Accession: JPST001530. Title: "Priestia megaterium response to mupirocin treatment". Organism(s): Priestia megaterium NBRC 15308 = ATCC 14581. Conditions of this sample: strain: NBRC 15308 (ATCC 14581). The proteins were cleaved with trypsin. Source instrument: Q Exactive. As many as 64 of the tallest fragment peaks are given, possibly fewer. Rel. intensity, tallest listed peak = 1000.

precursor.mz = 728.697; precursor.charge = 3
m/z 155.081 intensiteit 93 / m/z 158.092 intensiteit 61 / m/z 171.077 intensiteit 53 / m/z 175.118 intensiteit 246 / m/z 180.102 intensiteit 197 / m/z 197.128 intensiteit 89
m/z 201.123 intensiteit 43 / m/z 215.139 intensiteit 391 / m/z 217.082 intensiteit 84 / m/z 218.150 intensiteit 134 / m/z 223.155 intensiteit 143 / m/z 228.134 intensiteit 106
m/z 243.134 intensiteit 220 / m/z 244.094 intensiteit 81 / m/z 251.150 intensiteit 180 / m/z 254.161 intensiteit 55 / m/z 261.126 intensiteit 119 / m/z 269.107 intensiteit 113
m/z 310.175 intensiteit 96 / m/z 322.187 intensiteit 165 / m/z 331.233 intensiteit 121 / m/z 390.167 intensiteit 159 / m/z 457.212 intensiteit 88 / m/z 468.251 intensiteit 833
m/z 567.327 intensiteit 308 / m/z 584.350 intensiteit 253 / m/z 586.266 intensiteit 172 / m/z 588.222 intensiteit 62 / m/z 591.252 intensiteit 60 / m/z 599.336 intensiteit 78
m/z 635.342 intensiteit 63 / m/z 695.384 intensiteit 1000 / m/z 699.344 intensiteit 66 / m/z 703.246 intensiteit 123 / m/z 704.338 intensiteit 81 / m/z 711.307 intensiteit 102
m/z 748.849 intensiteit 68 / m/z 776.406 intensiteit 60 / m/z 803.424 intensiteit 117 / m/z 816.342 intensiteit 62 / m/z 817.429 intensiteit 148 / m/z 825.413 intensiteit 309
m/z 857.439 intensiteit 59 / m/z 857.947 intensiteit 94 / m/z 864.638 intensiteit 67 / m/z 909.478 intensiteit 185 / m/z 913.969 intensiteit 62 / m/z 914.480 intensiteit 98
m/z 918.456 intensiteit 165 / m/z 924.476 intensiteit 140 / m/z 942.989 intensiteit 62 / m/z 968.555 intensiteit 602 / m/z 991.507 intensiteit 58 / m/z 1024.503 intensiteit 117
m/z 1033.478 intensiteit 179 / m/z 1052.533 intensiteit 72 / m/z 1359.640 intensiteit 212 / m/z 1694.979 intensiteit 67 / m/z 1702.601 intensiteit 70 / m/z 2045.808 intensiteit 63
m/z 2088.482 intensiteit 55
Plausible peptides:
1. LEDPRVDVQVDDGFMHIAK - 99%
Calculated monoisotopic mass: 2183.0681 Da; Intensity explained: 37%; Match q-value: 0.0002; Order not fixed by the main ion series: L1-E2, P4-D7, G13-F14, M15-H16, A18-K19
Annotated peaks:
218.15,y2
331.23,y3
599.34,y5
803.42,y7
918.46,y8
1033.48,y9
913.97,y16++
243.13,b2
825.41,b7
924.48,b8
1052.53,b9
201.12,y2-NH3
215.14,a2
322.19,int HIA
567.33,int PRVDV
695.38,int PRVDVQ